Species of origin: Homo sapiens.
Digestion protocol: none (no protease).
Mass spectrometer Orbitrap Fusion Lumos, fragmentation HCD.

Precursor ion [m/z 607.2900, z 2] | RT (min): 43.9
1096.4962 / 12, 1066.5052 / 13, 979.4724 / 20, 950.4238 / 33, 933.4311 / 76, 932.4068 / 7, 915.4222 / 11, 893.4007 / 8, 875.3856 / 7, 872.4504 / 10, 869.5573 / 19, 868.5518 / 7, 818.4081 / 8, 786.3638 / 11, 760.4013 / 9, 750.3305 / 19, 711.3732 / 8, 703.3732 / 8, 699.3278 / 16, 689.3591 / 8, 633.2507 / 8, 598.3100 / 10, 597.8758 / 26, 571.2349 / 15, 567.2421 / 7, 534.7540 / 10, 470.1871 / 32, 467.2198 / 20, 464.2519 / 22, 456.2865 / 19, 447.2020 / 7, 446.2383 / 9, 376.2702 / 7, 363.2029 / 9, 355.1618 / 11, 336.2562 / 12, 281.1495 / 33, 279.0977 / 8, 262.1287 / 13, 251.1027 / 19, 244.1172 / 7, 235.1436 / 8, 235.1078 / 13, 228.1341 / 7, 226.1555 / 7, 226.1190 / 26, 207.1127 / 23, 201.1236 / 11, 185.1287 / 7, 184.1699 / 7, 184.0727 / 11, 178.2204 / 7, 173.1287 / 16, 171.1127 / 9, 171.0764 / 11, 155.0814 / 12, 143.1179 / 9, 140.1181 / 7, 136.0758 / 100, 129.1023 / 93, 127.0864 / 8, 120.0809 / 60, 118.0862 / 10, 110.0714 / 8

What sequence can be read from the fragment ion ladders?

A neutral mass of 1212.565 Da follows from the precursor at m/z 607.2900 with charge 2+.

Take water plus a proton (19.018) as the start and read the y series from the C-terminus:
y1 118.0862: +99.0684 = V
y2 281.1495: +163.0633 = Y
y? 750.3305: +469.1810 = a gap that this step does not resolve
y? 979.4724: +229.1419 = a gap consistent with K + T
y? 1066.5052: +87.0328 = S
Mass difference, last y ion to MH+: 147.07 = F

b series, read from the N-terminus, starting from a proton (1.007):
b2 235.1078: +234.1005 = a gap consistent with A + Y, or F + S, or H + P
b3 363.2029: +128.0951 = K
b4 464.2519: +101.0490 = T
b6 689.3591: +225.1072 = a gap consistent with P + Q
b7 818.4081: +129.0490 = E
b8 933.4311: +115.0230 = D
b9 1096.4962: +163.0651 = Y
(MH+ - H2O) less the final b ion: 99.07 = V

The steps fix FSKT{225.1072}EDYV, where a mass stands for residues that they leave open.

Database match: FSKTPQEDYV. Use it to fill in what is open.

PQ weighs 225.111, for the gap of 225.1072.
Whole peptide: calculated 1212.566 Da, measured 1212.565.

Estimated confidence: 99%
Peak assignments: y1 = 118.0862, immonium F = 120.0809, immonium Y = 136.0758, a2 = 207.1127, int PQ = 226.1190, b2 = 235.1078, int DY-CO = 251.1027, int DY = 279.0977, y2 = 281.1495, int PQE = 355.1618, b3 = 363.2029, b4-H2O = 446.2383, b4 = 464.2519, b8 2+ = 467.2198, int PQED = 470.1871, int PQEDY = 633.2507, b6 = 689.3591, y6 = 750.3305, b7 = 818.4081, b8-H2O = 915.4222, b8 = 933.4311, y8 = 979.4724, y9 = 1066.5052, b9 = 1096.4962